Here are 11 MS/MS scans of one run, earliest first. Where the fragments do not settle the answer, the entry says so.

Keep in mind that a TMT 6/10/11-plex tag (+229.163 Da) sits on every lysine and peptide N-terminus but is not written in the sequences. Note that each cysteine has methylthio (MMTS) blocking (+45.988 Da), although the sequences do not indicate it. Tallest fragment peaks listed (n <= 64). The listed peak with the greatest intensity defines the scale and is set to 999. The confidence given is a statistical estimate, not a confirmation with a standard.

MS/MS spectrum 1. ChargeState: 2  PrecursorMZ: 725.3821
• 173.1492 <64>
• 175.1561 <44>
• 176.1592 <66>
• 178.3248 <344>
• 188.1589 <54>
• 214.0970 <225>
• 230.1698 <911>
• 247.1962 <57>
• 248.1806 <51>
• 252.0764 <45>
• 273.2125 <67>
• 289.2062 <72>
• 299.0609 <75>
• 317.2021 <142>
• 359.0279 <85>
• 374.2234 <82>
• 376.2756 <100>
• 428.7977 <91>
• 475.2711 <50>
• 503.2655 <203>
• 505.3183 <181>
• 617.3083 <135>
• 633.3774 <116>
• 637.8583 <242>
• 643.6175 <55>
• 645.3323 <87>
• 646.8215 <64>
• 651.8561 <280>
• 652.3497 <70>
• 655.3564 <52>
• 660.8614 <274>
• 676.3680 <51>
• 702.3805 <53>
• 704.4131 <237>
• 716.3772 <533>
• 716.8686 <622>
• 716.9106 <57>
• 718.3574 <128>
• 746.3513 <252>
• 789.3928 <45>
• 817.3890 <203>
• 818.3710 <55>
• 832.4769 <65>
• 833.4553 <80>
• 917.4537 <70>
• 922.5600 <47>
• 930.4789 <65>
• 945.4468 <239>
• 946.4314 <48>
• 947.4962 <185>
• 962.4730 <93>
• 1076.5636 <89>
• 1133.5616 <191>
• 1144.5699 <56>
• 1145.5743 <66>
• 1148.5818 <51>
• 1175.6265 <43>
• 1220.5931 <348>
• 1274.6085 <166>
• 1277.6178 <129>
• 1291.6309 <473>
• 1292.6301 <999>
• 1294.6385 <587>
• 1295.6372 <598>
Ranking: {"SGENEAQKE": "99%"}
PTMs: only the fixed ones
Calculated mass: 1448.7513 Da
Precursor error: -1.1 ppm
Taxon: Mus musculus
Ion assignments: cleaved tag = 230.17 | a1 = 289.21 | b1 = 317.20 | b2 = 374.22 | a3 = 475.27 | b3 = 503.27 | y2 = 505.32 | b4 = 617.31 | y3 = 633.38 | b8(2+) = 651.86 | y4 = 704.41 | precursor-18(2+) = 716.38 | precursor-17(2+) = 716.87 | a5 = 718.36 | b5 = 746.35 | a6 = 789.39 | b6 = 817.39 | y5 = 833.46 | a7 = 917.45 | y6-17 = 930.48 | b7 = 945.45 | y6 = 947.50 | y8 = 1133.56

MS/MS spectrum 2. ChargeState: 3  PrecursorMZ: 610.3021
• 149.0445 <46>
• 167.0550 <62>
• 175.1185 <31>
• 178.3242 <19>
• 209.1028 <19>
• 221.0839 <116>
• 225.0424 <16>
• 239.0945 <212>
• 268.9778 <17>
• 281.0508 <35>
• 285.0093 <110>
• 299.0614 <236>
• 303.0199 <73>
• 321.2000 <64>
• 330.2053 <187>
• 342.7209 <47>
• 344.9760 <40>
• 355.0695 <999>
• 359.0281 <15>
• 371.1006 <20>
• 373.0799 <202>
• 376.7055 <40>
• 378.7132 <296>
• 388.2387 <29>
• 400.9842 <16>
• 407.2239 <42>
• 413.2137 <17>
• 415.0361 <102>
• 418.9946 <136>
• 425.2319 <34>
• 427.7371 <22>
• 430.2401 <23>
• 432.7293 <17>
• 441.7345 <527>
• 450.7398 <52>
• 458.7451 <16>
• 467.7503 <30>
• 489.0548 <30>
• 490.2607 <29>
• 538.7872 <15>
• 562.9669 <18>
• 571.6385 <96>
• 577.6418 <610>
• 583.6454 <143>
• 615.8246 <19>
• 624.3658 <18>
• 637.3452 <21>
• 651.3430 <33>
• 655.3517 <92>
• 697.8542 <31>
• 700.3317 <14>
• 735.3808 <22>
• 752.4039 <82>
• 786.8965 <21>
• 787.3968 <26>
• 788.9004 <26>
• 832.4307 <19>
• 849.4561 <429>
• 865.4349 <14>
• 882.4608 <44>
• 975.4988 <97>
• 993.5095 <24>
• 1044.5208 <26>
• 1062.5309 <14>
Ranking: {"GTPRN[+0.9840]GS[+79.9663]PPPGAPASR": "90%"}
PTMs: deamidation on N5 and phosphorylation on S7
Calculated mass: 1827.8832 Da
Precursor error: +0.7 ppm
Taxon: Mus musculus
Ion assignments: y1 = 175.12 | b4(2+) = 321.20 | y8(2+) = 376.71 | b5(2+) = 378.71 | b2 = 388.24 | b6(2+) = 407.22 | y4-17 = 413.21 | y9(2+) = 425.23 | y4 = 430.24 | b7-98(2+) = 441.73 | b8-98(2+) = 490.26 | b9-98(2+) = 538.79 | precursor-98(3+) = 577.64 | b11-98(2+) = 615.82 | b4-17 = 624.37 | y7-18 = 637.35 | b12-98(2+) = 651.34 | y7 = 655.35 | b12(2+) = 700.33 | y8-17 = 735.38 | y8 = 752.40 | y9-17 = 832.43 | y9 = 849.46 | b7-98 = 882.46 | y11-98 = 975.50

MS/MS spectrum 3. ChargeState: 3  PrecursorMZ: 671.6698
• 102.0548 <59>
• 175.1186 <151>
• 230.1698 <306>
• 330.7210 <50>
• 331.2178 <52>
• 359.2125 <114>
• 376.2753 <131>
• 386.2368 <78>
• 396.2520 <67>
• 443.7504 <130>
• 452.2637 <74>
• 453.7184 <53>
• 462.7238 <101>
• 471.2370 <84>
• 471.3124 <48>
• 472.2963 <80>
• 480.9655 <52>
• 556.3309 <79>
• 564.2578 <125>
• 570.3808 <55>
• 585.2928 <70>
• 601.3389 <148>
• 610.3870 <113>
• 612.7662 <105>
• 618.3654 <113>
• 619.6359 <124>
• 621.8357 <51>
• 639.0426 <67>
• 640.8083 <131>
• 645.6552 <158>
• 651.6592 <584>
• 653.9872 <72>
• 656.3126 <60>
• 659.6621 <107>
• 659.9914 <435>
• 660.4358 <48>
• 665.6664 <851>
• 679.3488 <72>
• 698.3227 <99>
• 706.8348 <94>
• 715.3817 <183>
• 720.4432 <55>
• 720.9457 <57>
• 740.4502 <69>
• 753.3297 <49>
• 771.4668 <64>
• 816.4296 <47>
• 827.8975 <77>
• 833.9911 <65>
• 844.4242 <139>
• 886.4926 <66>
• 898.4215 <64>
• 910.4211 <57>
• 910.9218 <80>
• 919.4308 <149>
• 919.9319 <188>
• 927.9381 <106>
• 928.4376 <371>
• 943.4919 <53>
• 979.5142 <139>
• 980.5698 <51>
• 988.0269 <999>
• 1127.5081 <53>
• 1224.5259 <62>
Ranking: {"ELENEVENEQKR with a calcium ion in place of two protons (+37.947 Da); the site is not settled": "90%"}
Ion assignments: imm. E = 102.05 | y1 = 175.12 | cleaved tag = 230.17 | y3(2+) = 330.72 | a1 = 331.22 | b1 = 359.21 | y4-18(2+) = 386.24 | y5-17(2+) = 443.75 | y5(2+) = 452.26 | b2 = 472.30 | y7(2+) = 585.29 | b3 = 601.34 | y8-18(2+) = 640.81 | y3 = 660.44 | precursor-18(3+) = 665.67 | y9-17(2+) = 698.32 | y9(2+) = 706.83 | b4 = 715.38 | y4-18 = 771.47 | a5 = 816.43 | y11(2+) = 827.90 | b5 = 844.42 | y5-17 = 886.49 | b6 = 943.49 | b8 = 1224.53

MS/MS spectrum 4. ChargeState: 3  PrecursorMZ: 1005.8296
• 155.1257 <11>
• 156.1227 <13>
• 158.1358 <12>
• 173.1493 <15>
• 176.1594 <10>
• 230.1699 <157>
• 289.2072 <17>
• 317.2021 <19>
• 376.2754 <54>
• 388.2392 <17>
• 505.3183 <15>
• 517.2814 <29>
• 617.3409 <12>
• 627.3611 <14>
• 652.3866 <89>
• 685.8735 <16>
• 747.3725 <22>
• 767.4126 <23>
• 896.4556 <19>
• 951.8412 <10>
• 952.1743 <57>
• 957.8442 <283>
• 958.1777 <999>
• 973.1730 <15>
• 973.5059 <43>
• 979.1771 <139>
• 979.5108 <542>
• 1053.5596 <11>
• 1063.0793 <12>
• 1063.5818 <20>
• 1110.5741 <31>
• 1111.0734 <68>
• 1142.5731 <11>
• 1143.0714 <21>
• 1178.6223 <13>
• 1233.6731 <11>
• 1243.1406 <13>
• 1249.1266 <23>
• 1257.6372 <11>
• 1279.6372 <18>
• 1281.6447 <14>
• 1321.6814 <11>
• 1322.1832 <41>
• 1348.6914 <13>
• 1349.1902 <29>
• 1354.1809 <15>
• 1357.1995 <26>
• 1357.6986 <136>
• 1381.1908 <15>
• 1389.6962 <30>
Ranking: {"SAET[+79.9663]EKEMAN[+0.9840]MKEDFEK as its M+1 isotope": "50%", "SAET[+79.9663]EKEMANMKEDFEK as its M+2 isotope": "40%"}
Deamidation and a 13C precursor both add about 1 Da.
Taxon: Mus musculus
Ion assignments for the first candidate: cleaved tag = 230.17 | a1 = 289.21 | b1 = 317.20 | y1 = 376.28 | b2 = 388.24 | y2 = 505.32 | b3 = 517.28 | y6(2+) = 627.36 | y3 = 652.39 | y4 = 767.41 | y5 = 896.46

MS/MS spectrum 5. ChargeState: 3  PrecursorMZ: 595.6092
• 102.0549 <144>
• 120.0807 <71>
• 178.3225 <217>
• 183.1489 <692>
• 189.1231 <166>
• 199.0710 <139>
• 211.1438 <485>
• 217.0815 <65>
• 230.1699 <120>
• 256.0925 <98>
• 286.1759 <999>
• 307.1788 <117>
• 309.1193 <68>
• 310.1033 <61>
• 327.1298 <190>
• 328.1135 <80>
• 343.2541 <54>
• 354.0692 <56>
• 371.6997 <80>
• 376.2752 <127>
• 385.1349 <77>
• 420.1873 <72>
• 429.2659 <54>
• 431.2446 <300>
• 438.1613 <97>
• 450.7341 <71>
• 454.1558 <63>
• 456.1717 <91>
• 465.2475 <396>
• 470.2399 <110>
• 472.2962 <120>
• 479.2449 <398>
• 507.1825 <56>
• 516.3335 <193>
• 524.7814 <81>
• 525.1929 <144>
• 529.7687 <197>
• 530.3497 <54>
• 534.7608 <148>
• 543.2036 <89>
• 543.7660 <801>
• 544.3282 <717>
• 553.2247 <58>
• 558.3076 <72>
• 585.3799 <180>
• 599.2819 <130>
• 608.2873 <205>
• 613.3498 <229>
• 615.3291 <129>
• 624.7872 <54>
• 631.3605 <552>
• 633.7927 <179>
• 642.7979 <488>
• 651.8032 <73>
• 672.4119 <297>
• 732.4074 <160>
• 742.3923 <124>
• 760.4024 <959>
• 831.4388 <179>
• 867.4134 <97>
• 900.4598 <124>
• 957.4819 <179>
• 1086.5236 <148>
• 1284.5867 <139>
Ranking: {"GGSISEAS[+79.9663]GEESVPLG": "99%"}
PTMs: phosphorylation on S8
Calculated mass: 1783.8080 Da
Precursor error: -1.2 ppm
Taxon: Mus musculus
Ion assignments: imm. E = 102.05 | y2 = 189.12 | cleaved tag = 230.17 | y3 = 286.18 | internal-S[+79.9663]GE = 354.07 | b3 = 431.24 | a4 = 516.33 | b4 = 544.33 | b5-18 = 613.35 | b5 = 631.36 | a6 = 732.41 | b6-18 = 742.39 | b6 = 760.40 | b7 = 831.44 | b8-98 = 900.46 | b9-98 = 957.48 | b10-98 = 1086.52

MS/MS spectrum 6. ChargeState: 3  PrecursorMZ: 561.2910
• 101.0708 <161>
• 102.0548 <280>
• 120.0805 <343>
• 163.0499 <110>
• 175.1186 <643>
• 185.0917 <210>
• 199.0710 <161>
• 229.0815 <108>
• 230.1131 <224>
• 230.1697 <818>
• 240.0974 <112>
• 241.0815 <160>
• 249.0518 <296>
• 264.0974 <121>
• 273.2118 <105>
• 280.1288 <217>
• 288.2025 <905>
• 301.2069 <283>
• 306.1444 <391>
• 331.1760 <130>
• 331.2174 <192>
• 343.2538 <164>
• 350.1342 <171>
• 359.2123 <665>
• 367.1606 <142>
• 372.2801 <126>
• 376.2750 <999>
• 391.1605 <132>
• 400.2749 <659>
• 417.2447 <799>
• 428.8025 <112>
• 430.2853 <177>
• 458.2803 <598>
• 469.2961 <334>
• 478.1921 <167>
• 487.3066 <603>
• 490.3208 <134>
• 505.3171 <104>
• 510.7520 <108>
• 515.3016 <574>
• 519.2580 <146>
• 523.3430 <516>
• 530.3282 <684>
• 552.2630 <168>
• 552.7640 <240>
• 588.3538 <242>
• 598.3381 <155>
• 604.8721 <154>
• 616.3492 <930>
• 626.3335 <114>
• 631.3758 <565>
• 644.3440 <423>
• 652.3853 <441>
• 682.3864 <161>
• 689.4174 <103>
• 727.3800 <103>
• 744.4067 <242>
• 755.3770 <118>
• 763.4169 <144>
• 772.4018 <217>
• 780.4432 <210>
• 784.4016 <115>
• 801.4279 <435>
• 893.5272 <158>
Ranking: {"AVSEQGVCTLEIR as its M+2 isotope": "99%"}
PTMs: only the fixed ones
Calculated mass: 1678.8585 Da
Taxon: Mus musculus
Ion assignments: imm. Q = 101.07 | imm. E = 102.05 | y1 = 175.12 | cleaved tag = 230.17 | a1 = 273.21 | y2 = 288.20 | b1 = 301.21 | a2 = 372.28 | b2 = 400.27 | y3 = 417.24 | b3-18 = 469.30 | b3 = 487.31 | y4 = 530.33 | a4 = 588.35 | b4-18 = 598.34 | b4 = 616.35 | y5 = 631.38 | b5-17 = 727.38 | b5 = 744.41 | b6-17 = 784.40 | b6 = 801.43

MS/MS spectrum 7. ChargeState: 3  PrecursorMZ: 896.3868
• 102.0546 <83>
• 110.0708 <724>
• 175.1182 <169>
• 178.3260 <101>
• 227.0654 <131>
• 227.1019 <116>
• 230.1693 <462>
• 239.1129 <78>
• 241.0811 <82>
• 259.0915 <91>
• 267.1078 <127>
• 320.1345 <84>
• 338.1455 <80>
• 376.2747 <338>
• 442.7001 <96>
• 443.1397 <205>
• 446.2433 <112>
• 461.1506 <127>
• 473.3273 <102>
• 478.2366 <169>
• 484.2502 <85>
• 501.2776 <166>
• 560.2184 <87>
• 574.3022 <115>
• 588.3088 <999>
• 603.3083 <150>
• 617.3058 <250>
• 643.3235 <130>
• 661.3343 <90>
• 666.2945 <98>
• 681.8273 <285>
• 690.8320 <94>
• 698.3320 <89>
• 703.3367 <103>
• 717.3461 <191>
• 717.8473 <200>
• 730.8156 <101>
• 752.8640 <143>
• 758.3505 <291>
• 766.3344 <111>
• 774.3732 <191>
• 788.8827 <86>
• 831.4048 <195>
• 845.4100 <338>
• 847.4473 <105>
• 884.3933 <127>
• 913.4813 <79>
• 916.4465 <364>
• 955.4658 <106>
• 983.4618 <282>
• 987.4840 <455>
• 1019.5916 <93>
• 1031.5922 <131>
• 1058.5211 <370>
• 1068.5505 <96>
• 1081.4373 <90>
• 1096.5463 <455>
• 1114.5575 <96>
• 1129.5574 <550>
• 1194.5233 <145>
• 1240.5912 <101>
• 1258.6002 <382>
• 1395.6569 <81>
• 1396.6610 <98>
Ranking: {"SEQS[+79.9663]N[+0.9840]GS[+79.9663]VLHEAAAAAADSPAGTR": "90%"}
PTMs: phosphorylation on S4, deamidation on N5 and phosphorylation on S7
Calculated mass: 2686.1476 Da
Precursor error: -3.4 ppm
Taxon: Mus musculus
Ion assignments: imm. E = 102.05 | imm. H = 110.07 | y1 = 175.12 | cleaved tag = 230.17 | internal-HE-28 = 239.11 | internal-HE = 267.11 | internal-HEA-18 = 320.13 | internal-HEA = 338.15 | b2 = 446.24 | y5-17 = 484.25 | y5 = 501.28 | b3 = 574.30 | y6 = 588.31 | b4-98 = 643.32 | b10-98(2+) = 666.29 | y15(2+) = 698.33 | y7 = 703.34 | b11-98(2+) = 730.82 | b5-98 = 758.35 | b12-98(2+) = 766.33 | y8 = 774.37 | y9 = 845.41 | y10 = 916.45 | y11 = 987.48 | y12 = 1058.52 | b8-98 = 1081.44 | y13 = 1129.56 | b9-98 = 1194.52 | y14-18 = 1240.59 | y14 = 1258.60 | y15 = 1395.66 | y15 isotope = 1396.66

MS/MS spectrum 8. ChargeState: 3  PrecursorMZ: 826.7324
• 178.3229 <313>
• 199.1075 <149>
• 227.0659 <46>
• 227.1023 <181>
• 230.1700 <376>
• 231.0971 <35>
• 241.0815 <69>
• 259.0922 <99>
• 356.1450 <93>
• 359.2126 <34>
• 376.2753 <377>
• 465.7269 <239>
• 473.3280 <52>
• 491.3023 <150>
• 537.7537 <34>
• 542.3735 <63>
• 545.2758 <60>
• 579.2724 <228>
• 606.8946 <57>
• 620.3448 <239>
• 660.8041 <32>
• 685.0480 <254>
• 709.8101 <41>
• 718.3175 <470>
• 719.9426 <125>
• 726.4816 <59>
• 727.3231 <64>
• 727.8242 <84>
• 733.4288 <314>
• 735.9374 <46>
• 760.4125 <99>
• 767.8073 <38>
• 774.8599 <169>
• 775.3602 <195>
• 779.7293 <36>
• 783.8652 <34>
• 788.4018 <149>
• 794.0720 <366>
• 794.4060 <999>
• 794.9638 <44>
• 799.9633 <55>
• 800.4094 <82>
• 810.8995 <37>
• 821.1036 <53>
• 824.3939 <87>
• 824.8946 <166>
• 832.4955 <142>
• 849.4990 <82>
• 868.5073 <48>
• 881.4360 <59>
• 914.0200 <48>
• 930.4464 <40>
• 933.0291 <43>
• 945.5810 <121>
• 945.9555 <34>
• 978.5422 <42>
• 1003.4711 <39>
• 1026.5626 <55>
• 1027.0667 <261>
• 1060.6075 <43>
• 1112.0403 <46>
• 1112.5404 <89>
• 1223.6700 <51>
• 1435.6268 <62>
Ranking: {"EADRNDSGT[+79.9663]YDLVLEN[+0.9840]K": "90%"}
PTMs: phosphorylation on T9 and deamidation on N16
Calculated mass: 2477.1729 Da
Precursor error: +1.0 ppm
Taxon: Mus musculus
Ion assignments: cleaved tag = 230.17 | b1 = 359.21 | y1 = 376.28 | b6(2+) = 465.73 | y2 = 491.30 | b8(2+) = 537.75 | b3 = 545.28 | b9-98(2+) = 579.27 | y3 = 620.34 | b10-98(2+) = 660.80 | b11-98(2+) = 718.32 | y4 = 733.43 | precursor-98(3+) = 794.07 | precursor-98(3+) isotope = 794.41 | b13-98(2+) = 824.39 | b13-98(2+) isotope = 824.89 | y5 = 832.50 | b6 = 930.45 | y6 = 945.58 | y7 = 1060.61 | y8 = 1223.67 | b11-98 = 1435.63

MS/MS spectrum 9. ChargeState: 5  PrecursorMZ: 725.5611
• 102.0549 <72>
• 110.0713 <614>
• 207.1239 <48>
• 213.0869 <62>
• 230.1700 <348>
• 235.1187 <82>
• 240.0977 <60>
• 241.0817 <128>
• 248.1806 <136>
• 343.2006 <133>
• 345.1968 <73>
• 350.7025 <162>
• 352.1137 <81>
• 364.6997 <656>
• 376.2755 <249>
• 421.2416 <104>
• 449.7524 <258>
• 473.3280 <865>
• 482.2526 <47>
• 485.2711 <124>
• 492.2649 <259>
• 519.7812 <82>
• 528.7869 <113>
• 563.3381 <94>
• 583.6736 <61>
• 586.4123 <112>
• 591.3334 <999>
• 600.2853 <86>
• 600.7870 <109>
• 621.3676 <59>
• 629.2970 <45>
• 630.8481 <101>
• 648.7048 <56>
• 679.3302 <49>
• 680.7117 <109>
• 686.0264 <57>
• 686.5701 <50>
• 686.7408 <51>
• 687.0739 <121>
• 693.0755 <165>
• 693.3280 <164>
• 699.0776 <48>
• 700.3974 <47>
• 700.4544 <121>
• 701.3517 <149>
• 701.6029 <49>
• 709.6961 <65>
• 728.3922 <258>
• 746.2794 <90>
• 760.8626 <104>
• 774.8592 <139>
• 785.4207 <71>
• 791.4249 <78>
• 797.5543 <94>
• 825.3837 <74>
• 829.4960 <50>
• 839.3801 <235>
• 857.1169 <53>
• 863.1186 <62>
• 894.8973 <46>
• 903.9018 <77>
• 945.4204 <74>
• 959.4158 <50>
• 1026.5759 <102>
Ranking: {"DFVHLGAS[+79.9663]PDTNGKSSLPHS[+79.9663]QENLPK as its M+1 isotope": "55%", "DFVHLGASPDTNGKSS[+79.9663]LPHS[+79.9663]QENLPK as its M+1 isotope": "15%", "DFVHLGASPDTNGKS[+79.9663]SLPHS[+79.9663]QENLPK as its M+1 isotope": "15%", "DFVHLGASPDT[+79.9663]NGKSSLPHS[+79.9663]QENLPK as its M+1 isotope": "10%"}
The site of the modification is ambiguous.
Taxon: Mus musculus
Ion assignments for the first candidate: imm. E = 102.05 | imm. H = 110.07 | internal-PH-28 = 207.12 | internal-PD = 213.09 | cleaved tag = 230.17 | internal-PH = 235.12 | b1 = 345.20 | b4(2+) = 364.70 | y1 = 376.28 | b5(2+) = 421.24 | b6(2+) = 449.75 | y2 = 473.33 | b7(2+) = 485.27 | b2 = 492.26 | b8-98(2+) = 519.78 | a3 = 563.34 | y3 = 586.41 | b3 = 591.33 | y9-98(2+) = 630.85 | a4 = 700.40 | y4 = 700.45 | b4 = 728.39 | y5 = 829.50 | y7-98 = 1026.58

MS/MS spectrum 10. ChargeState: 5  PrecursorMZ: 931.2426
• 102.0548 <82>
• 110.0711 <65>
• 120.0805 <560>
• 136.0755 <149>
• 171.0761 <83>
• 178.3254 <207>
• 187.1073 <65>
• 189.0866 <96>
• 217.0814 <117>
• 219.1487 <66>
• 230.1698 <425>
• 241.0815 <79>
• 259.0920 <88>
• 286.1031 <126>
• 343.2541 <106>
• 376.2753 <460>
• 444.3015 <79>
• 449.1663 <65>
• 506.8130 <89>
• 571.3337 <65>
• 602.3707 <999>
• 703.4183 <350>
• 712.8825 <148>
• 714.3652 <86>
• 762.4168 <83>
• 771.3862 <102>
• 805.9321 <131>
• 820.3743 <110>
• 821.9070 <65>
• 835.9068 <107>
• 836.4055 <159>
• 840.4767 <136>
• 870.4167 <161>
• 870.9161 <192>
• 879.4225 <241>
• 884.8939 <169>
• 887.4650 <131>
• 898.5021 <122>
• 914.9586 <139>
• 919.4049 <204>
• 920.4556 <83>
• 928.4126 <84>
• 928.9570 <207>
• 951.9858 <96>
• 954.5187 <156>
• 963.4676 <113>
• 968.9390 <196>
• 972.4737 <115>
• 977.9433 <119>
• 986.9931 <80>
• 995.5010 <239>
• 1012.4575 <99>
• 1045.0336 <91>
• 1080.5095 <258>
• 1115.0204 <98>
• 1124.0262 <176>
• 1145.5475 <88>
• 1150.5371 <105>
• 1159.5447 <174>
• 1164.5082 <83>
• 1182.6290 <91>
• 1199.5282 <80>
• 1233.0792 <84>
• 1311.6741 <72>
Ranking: {"ITLS[+79.9663]EEEREENESVSTDSAFVSEYSVLQ[+0.9840]DLNHTPEK as its M+1 isotope": "90%"}
PTMs: phosphorylation on S4 and deamidation on Q28
Calculated mass: 4650.1791 Da
Taxon: Mus musculus
Ion assignments: imm. E = 102.05 | imm. H = 110.07 | imm. F = 120.08 | imm. Y = 136.08 | internal-ST-18 = 171.08 | internal-SV = 187.11 | internal-ST = 189.09 | internal-ES = 217.08 | cleaved tag = 230.17 | internal-EE-18 = 241.08 | internal-EE = 259.09 | b1 = 343.25 | y1 = 376.28 | b2 = 444.30 | y3 = 602.37 | y4 = 703.42 | y10(2+) = 712.88 | b10-98(2+) = 714.37 | y11(2+) = 762.42 | b11-98(2+) = 771.39 | y12(2+) = 805.93 | b11(2+) = 820.37 | b12-98(2+) = 835.91 | b12-98(2+) isotope = 836.41 | y5 = 840.48 | b13-98(2+) = 879.42 | b12(2+) = 884.89 | y13(2+) = 887.47 | b13-18(2+) = 919.40 | b13(2+) = 928.41 | b14-98(2+) = 928.96 | y14(2+) = 951.99 | y6 = 954.52 | b14-18(2+) = 968.94 | b15-98(2+) = 972.47 | b14(2+) = 977.94 | y15-17(2+) = 986.99 | y15(2+) = 995.50 | b15-18(2+) = 1012.46 | y16(2+) = 1045.03 | b17-98(2+) = 1080.51 | b18-98(2+) = 1124.03 | b19-98(2+) = 1159.54 | b18-17(2+) = 1164.51 | y8 = 1182.63 | b19-18(2+) = 1199.53 | b20-98(2+) = 1233.08 | y9 = 1311.67

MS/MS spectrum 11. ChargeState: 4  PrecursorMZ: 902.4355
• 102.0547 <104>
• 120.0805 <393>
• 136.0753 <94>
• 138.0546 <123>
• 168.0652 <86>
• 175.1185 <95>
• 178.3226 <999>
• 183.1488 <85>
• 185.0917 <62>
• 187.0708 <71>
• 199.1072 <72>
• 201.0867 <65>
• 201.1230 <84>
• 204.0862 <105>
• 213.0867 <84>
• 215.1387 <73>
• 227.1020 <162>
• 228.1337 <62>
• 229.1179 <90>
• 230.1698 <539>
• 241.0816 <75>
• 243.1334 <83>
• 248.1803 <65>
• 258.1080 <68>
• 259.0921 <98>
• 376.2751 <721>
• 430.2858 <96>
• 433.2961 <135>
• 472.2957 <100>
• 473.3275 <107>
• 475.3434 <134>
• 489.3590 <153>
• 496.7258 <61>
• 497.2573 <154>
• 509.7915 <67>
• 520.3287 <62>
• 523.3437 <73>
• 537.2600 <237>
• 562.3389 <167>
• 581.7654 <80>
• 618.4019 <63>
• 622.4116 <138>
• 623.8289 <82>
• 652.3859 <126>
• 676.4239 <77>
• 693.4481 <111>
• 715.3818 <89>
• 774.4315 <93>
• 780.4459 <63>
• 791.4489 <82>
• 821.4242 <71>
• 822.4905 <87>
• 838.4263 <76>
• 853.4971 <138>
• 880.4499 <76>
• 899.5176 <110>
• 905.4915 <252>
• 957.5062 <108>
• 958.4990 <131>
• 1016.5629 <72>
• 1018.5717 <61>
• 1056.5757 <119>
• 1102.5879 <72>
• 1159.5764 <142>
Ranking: {"ELQDIEVPESY[+79.9663]SGELECIISPENIEGK as its M+2 isotope": "75%", "ELQDIEVPES[+79.9663]YSGELECIISPENIEGK as its M+2 isotope": "5%", "ELQDIEVPESYS[+79.9663]GELECIISPENIEGK as its M+2 isotope": "5%", "other": "15%"}
The site of the modification is ambiguous.
Taxon: Mus musculus
Ion assignments for the first candidate: imm. E = 102.05 | imm. Y = 136.08 | cleaved tag = 230.17 | y1 = 376.28 | y2 = 433.30 | b2 = 472.30 | y3 = 562.34 | b4 = 715.38 | b6 = 957.51 | b7 = 1056.58 | y8 = 1102.59

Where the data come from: Source organism: Mus musculus. Conditions of this sample: strain: C57BL/6J; material: quadriceps muscle; extract: TiO2 phosphopeptide enrichment (acetyl-lysine flow-through); sex: female; mixed groups: young, aged, aged + Corylin, pooled reference. enzyme=trypsin. For these measurements the instrument was Orbitrap Fusion Lumos.